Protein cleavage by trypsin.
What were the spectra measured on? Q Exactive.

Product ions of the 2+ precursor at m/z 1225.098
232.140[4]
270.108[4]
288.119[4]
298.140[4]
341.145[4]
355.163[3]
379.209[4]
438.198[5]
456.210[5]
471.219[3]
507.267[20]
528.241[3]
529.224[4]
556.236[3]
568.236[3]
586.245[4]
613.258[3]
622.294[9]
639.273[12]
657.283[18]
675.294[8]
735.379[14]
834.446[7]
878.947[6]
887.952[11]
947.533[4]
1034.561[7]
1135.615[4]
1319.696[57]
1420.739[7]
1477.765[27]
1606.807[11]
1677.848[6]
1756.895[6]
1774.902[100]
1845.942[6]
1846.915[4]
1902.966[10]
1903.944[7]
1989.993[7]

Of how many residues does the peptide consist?
25 amino acid residues.

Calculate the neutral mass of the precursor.
M = (m/z − 1.00728) × 2 = 2448.181 Da.

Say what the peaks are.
{"y(2)+": 232.140, "b(3)-H2O+": 270.108, "b(3)+": 288.119, "PAE internal": 298.140, "b(4)-H2O+": 341.145, "PAEG internal": 355.163, "y(3)+": 379.209, "PAEGT internal": 456.210, "y(4)+": 507.267, "b(6)-H2O+": 529.224, "b(7)-H2O+": 586.245, "y(5)+": 622.294, "b(8)-H2O+": 657.283, "b(8)+": 675.294, "y(6)+": 735.379, "y(7)+": 834.446, "y(17)-H2O++": 878.947, "y(17)++": 887.952, "y(8)+": 947.533, "y(9)+": 1034.561, "y(10)+": 1135.615, "y(12)+": 1319.696, "y(13)+": 1420.739, "y(14)+": 1477.765, "y(15)+": 1606.807, "y(16)+": 1677.848, "y(17)-H2O+": 1756.895, "y(17)+": 1774.902, "y(18)+": 1845.942, "y(19)+": 1902.966, "y(20)+": 1989.993}

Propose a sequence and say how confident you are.
GETATSGAPAEGTPSTSLVLDQFGR (prob. 99%)

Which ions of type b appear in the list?
b3 and b8.

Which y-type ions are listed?
y2, y3, y4, y5, y6, y7, y8, y9, y10, y12, y13, y14, y15, y16, y17, y18, y19 and y20.